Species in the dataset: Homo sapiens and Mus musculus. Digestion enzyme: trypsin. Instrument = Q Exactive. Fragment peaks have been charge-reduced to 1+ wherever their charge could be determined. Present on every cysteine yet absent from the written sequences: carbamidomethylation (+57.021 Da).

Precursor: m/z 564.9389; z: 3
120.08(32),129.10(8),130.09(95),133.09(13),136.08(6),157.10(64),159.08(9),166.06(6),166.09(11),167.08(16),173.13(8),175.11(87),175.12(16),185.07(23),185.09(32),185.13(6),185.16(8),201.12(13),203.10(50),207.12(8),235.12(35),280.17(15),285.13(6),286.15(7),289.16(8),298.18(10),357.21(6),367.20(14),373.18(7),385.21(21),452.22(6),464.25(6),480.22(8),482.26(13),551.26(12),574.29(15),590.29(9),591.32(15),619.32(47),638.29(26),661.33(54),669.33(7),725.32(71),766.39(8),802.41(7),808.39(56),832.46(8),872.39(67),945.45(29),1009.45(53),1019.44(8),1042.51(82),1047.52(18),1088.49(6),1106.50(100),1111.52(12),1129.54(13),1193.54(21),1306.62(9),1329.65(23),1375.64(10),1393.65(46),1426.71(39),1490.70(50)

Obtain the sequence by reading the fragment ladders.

The precursor at m/z 564.9389, charge 3+, has a neutral mass of 1691.795 Da.

y series (read from the C-terminus; start 19.018, water plus a proton):
y1 175.12: +156.10 = R
y(n) 480.22: +305.10 = a gap, left open
y(n) 551.26: +71.04 = A
y(n) 638.29: +87.03 = S
y(n) 725.32: +87.03 = S
y(n) 872.39: +147.07 = F
y(n) 1009.45: +137.06 = H
y(n) 1106.50: +97.05 = P
y(n) 1193.54: +87.04 = S
y(n) 1306.62: +113.08 = L/I
y(n) 1393.65: +87.03 = S
y(n) 1490.70: +97.05 = P
Whole peptide (MH+) minus the last y ion: 202.10 = a gap consistent with T + T

What the steps support is {202.10}PSLSPHFSSA{305.10}R; they leave the rest open. Each L may be isoleucine.

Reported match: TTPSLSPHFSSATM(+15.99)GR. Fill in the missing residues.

202.10: TT, 202.095 by calculation
305.10: TM(+15.99)G, 305.105 by calculation
Calculated mass 1691.794 Da; observed 1691.795 Da.

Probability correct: 99%
Matched peaks:
1106.50,y10
175.11,a2
1042.51,y10-CH4SO
725.32,y7
872.39,y8
808.39,y8-CH4SO
661.33,y7-CH4SO
1009.45,y9
203.10,b2
1490.70,y14
619.32,int(PSLSPH)
1393.65,y13
1426.71,y14-CH4SO
235.12,int(PH)
185.09,b2-H2O
120.08,F immonium
945.45,y9-CH4SO
638.29,y6
1329.65,y13-CH4SO
1193.54,y11
385.21,int(PSLS)
175.12,y1
574.29,y6-CH4SO
280.17,int(PSL-H2O)
201.12,int(SL)
1129.54,y11-CH4SO
482.26,b5-H2O
551.26,y5
298.18,int(PSL)
1375.64,y13-H2O
1306.62,y12
159.08,int(SA)
207.12,int(PH-CO)
173.13,int(SL-CO)
480.22,y4
1088.49,y10-H2O
285.13,int(HF)